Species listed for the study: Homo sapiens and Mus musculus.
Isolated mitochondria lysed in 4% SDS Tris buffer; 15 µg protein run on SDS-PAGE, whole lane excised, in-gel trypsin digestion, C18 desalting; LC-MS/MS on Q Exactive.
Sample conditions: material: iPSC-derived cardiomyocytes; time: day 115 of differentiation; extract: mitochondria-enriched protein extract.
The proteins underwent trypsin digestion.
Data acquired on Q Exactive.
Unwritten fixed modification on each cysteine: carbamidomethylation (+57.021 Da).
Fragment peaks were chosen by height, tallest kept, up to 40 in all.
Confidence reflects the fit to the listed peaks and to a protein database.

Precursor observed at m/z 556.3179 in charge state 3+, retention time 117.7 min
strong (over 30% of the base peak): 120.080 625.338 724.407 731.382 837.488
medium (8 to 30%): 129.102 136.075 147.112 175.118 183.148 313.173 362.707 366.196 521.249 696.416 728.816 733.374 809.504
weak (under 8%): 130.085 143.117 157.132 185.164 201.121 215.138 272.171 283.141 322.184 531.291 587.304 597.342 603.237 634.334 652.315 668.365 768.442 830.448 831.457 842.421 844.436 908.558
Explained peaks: 175.118 = y1 +R; 521.249 = y4 +CSV; 634.334 = y5 +L; 731.382 = y6 +P; 366.196 = y6²⁺; 830.448 = y7 +V; 625.338 = b7; 313.173 = b7²⁺; 724.407 = b8 +V; 362.707 = b8²⁺; 837.488 = b9 +L; 597.342 = a7; 696.416 = a8
Peptide call: ARPASAAVLVPLCSVR [probable]
Mods: only the fixed ones | Precursor mass error: -1.8 ppm | Share of listed intensity explained: 59% | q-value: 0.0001 | Protein: Mitochondrial coenzyme A diphosphatase NUDT8 (NUDT8, Q8WV74) | Neutral mass: 1665.932 Da | Residues the ladder does not order: A1-A7, C13-V15